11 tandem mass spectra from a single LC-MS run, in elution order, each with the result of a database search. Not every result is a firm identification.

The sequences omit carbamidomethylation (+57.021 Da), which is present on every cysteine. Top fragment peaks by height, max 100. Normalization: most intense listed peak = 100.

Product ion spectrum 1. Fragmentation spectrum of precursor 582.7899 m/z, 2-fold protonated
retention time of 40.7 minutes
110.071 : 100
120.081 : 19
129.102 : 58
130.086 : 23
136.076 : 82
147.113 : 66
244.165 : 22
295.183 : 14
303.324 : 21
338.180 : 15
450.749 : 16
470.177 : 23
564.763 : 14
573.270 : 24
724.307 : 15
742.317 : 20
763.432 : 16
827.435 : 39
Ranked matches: unidentified
Measured neutral mass: 1163.565 Da

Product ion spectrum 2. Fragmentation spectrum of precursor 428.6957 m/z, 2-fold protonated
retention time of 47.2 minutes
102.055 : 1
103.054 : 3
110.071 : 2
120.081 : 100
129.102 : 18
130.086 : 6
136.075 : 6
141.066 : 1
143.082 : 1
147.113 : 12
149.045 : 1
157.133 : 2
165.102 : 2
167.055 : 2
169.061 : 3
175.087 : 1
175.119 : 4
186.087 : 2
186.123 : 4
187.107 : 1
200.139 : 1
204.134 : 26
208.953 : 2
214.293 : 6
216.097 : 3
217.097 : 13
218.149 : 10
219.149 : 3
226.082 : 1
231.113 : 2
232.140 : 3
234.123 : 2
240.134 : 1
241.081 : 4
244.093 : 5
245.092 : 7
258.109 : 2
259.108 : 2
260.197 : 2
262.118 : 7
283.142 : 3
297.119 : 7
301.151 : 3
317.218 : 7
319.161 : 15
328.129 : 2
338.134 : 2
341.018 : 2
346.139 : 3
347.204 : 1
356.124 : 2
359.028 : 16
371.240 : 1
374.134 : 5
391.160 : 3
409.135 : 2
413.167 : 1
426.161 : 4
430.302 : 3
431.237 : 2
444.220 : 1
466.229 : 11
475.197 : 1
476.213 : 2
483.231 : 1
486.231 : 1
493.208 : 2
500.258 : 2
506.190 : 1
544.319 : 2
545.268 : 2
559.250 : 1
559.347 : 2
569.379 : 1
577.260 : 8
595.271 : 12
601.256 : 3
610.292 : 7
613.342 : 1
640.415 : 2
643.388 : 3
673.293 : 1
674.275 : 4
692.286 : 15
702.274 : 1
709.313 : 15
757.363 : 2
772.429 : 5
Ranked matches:
- FNEFDGK	strong
Modifications: none | Share of listed intensity explained: 60% | Measured neutral mass: 855.377 Da | Residues the ladder does not order: none
Explained peaks:
102.055	imm. E
120.081	imm. F
129.102	y1-18
130.086	y1-17
147.113	y1
186.123	y2-18
187.107	y2-17
204.134	y2
216.097	internal NE-28
226.082	internal NE-18
234.123	a2
244.093	internal NE
245.092	b2-17
262.118	b2
301.151	y3-18
319.161	y3
374.134	b3-17
391.160	b3
466.229	y4
506.190	internal NEFD
577.260	y5-18
595.271	y5
692.286	y6-17
709.313	y6

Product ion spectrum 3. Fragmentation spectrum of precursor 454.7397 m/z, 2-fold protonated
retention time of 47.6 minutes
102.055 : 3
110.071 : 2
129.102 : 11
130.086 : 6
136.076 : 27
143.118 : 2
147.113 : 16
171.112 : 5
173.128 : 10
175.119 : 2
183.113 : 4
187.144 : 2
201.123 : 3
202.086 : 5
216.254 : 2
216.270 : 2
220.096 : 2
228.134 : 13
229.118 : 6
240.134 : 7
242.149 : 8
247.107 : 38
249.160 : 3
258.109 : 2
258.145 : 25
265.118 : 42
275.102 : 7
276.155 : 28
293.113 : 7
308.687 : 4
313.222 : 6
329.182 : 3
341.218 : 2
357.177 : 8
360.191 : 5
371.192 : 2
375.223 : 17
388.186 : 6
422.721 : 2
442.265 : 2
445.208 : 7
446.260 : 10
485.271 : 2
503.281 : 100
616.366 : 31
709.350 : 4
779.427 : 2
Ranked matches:
- EYIGAVEK	very strong
Modifications: none | Share of listed intensity explained: 79% | Measured neutral mass: 907.465 Da | Residues the ladder does not order: none
Explained peaks:
102.055	a1
129.102	y1-18
130.086	y1-17
136.076	imm. Y
143.118	internal IG-28
147.113	y1
171.112	internal IG
201.123	internal VE-28
228.134	internal GAV
229.118	internal VE
242.149	internal IGA
258.145	y2-18
265.118	a2
275.102	b2-18
276.155	y2
293.113	b2
308.687	y6^2
341.218	internal IGAV
357.177	internal GAVE
375.223	y3
388.186	b3-18
445.208	b4-18
446.260	y4
485.271	y5-18
503.281	y5
616.366	y6
779.427	y7

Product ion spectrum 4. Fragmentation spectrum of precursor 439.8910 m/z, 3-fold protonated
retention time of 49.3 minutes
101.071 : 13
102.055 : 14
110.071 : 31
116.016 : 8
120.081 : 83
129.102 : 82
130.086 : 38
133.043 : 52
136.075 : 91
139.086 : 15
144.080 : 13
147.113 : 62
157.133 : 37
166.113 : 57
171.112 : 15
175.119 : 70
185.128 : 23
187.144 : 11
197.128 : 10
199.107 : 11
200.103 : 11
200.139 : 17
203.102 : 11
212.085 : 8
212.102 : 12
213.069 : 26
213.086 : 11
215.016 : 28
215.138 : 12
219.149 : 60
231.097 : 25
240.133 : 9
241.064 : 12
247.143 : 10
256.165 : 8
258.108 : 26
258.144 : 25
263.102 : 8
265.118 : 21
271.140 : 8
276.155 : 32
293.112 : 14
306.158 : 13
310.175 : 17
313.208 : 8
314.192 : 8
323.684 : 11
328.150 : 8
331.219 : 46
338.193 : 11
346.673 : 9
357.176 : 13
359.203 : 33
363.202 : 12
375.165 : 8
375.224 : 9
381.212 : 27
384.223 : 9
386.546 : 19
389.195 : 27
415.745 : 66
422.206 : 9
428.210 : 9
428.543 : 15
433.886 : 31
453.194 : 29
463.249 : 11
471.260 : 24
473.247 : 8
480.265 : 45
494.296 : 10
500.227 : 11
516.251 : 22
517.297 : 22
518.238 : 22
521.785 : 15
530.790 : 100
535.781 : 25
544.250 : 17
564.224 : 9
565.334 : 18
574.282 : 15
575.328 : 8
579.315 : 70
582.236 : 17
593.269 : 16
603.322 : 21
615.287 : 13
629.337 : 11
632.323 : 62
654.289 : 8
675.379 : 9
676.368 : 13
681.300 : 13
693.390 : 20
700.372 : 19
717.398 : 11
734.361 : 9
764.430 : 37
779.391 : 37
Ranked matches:
- CPTEVGITERR	moderate
Measured neutral mass: 1316.651 Da
Explained peaks:
102.055	imm. E
133.043	a1
166.113	y2^2
175.119	y1
313.208	y2-18
314.192	y2-17
328.150	internal PTE
331.219	y2
386.546	y10^3
415.745	y7^2
433.886	parent-18^3
471.260	y8-18^2
480.265	y8^2
521.785	y9-18^2
530.790	y9^2
579.315	y10^2

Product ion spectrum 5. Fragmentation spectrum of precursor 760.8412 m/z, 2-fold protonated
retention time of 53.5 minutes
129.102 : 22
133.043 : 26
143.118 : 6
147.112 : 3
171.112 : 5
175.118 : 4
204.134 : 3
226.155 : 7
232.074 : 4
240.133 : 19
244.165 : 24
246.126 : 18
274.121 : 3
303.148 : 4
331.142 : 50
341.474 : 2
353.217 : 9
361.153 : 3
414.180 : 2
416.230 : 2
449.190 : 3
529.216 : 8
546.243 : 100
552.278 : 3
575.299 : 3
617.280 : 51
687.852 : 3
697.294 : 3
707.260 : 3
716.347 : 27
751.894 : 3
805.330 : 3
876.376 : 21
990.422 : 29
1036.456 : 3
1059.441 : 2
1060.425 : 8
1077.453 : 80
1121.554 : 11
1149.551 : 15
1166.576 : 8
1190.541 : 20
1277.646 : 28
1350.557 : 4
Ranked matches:
- VACISNCVAPCNR	very strong
Modifications: only the fixed ones | Share of listed intensity explained: 73% | Measured neutral mass: 1519.668 Da | Residues the ladder does not order: V1-A2, C11-N12
Explained peaks:
133.043	imm. C(cam)
143.118	a2
171.112	b2
175.118	y1
232.074	internal AC
246.126	internal CI-28
274.121	internal CI
303.148	a3
331.142	b3
361.153	internal CIS
449.190	y3
529.216	y4-17
546.243	y4
617.280	y5
716.347	y6
805.330	b7
876.376	y7
990.422	y8
1059.441	y9-18
1060.425	y9-17
1077.453	y9
1190.541	y10
1350.557	y11

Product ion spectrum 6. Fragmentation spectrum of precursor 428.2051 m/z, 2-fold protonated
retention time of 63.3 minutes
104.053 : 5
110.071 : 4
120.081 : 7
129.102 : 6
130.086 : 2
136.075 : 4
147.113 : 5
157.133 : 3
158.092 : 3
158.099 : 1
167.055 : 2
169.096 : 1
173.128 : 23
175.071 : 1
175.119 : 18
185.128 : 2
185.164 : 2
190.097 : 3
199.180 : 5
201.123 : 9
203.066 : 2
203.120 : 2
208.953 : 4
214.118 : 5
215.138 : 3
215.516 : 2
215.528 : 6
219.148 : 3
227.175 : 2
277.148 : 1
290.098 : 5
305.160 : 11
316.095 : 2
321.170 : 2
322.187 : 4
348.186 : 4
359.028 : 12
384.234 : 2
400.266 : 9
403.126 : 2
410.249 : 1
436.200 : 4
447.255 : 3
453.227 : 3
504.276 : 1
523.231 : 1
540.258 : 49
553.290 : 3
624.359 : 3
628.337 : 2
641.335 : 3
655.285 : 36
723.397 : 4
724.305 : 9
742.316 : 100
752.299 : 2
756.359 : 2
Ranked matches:
- ISDSMFR	strong
Modifications: none | Share of listed intensity explained: 70% | Measured neutral mass: 854.396 Da | Residues the ladder does not order: none
Explained peaks:
104.053	imm. M
120.081	imm. F
158.092	y1-17
173.128	a2
175.071	internal SD-28
175.119	y1
201.123	b2
203.066	internal SD
290.098	internal SDS
305.160	y2-17
322.187	y2
436.200	y3-17
453.227	y3
523.231	y4-17
540.258	y4
655.285	y5
724.305	y6-18
742.316	y6

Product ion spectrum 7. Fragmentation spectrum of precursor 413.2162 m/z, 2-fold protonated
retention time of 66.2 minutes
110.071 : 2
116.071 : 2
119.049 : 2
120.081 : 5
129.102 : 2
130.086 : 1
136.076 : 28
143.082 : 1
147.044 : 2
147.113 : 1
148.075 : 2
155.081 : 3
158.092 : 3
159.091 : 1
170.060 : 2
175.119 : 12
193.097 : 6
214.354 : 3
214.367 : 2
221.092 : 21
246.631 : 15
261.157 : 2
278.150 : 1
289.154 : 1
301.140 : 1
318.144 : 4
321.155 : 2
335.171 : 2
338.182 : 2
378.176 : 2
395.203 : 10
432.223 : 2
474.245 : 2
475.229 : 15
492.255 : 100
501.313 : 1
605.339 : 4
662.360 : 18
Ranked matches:
- YGIPGYR	strong
Modifications: none | Share of listed intensity explained: 87% | Measured neutral mass: 824.418 Da | Residues the ladder does not order: none
Explained peaks:
136.076	imm. Y
155.081	internal PG
158.092	y1-17
175.119	y1
193.097	a2
221.092	b2
246.631	y4^2
318.144	internal PGY
321.155	y2-17
338.182	y2
378.176	y3-17
395.203	y3
474.245	y4-18
475.229	y4-17
492.255	y4
605.339	y5
662.360	y6

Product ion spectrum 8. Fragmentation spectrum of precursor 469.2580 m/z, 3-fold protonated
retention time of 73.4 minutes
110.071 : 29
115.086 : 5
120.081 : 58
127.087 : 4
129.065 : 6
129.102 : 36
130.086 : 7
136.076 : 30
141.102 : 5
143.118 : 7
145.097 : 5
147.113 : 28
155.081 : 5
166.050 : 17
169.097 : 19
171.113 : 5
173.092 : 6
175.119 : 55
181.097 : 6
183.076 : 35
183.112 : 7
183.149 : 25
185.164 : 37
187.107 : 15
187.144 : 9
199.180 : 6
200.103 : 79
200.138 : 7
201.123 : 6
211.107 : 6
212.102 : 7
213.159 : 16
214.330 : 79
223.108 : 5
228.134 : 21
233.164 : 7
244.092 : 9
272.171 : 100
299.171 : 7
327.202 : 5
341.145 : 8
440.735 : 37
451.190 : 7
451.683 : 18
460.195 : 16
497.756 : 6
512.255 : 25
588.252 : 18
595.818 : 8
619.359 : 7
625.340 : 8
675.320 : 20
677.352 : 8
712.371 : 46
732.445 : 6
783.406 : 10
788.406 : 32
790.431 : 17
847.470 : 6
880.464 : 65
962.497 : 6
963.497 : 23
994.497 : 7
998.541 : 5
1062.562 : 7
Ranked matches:
- AQVINPASLAHER	very strong
Modifications: none | Share of listed intensity explained: 34% | Measured neutral mass: 1404.752 Da | Residues the ladder does not order: A1-Q2, A10-E12
Explained peaks:
110.071	imm. H
175.119	y1
183.076	b2-17
200.103	b2
299.171	b3
327.202	internal VIN
440.735	y8^2
497.756	y9^2
512.255	y4
625.340	y5
712.371	y6
783.406	y7
880.464	y8
994.497	y9

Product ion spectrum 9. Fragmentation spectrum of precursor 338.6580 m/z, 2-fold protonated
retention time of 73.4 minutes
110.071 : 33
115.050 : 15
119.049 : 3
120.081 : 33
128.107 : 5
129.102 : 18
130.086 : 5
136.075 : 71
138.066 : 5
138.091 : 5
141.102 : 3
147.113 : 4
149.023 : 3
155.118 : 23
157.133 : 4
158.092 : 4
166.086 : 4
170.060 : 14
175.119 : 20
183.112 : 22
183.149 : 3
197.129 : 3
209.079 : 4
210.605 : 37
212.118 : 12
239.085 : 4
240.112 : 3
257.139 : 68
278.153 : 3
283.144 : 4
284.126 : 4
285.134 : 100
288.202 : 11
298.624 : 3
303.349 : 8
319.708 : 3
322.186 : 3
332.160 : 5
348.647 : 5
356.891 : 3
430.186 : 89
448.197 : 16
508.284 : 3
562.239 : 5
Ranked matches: no peptide assigned
Measured neutral mass: 675.301 Da

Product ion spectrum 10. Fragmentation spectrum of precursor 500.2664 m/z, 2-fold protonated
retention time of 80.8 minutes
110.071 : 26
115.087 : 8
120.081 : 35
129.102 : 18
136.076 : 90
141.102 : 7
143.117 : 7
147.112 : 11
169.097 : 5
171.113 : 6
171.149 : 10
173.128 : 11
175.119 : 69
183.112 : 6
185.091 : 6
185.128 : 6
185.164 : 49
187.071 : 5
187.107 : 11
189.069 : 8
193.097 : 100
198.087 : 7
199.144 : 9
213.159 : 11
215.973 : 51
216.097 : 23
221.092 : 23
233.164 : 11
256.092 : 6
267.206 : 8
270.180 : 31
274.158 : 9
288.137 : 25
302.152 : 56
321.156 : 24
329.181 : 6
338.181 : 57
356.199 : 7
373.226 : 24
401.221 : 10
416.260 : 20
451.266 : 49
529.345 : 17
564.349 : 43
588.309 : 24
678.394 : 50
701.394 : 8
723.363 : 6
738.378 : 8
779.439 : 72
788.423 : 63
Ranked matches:
- GYTNLLYR	strong
Modifications: none | Share of listed intensity explained: 49% | Measured neutral mass: 998.518 Da | Residues the ladder does not order: G1-Y2
Explained peaks:
136.076	imm. Y
175.119	y1
193.097	a2
198.087	internal TN-18
216.097	internal TN
221.092	b2
321.156	y2-17
329.181	internal TNL
338.181	y2
451.266	y3
564.349	y4
678.394	y5
779.439	y6

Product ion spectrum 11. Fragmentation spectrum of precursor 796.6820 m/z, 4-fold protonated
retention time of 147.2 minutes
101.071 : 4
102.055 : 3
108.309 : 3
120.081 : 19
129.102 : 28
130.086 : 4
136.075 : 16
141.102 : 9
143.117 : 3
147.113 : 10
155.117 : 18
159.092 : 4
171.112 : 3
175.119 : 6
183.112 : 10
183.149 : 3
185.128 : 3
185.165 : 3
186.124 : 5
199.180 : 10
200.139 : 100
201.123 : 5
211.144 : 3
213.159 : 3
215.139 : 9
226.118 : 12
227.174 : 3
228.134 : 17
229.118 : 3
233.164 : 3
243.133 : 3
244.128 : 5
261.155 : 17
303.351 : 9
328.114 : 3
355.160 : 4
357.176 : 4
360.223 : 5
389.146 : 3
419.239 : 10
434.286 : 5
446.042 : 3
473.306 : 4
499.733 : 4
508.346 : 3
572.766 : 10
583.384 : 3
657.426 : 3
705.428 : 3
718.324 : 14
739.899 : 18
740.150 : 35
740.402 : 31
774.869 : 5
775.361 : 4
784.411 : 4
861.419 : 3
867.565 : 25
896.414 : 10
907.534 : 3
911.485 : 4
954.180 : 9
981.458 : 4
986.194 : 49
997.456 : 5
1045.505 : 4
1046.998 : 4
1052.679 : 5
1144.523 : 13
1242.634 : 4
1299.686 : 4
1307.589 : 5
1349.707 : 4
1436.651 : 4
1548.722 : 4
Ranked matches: no peptide assigned
Measured neutral mass: 3182.699 Da

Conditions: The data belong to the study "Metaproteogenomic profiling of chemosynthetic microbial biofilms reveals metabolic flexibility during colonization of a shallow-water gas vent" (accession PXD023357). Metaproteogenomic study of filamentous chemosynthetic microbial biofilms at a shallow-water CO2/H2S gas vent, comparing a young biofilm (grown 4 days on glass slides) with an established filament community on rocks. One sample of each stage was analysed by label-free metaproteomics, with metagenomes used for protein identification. The sample: organism: microbial mat metagenome (Epsilon- and Gammaproteobacteria); material: filamentous microbial biofilm; setting: shallow-water marine gas vent, about 3 m depth; extract: total protein, Laemmli buffer and urea, in-gel trypsin digest; method: label-free nanoLC-MS/MS, C18, Q Exactive HF, data-dependent acquisition. Digestion: trypsin.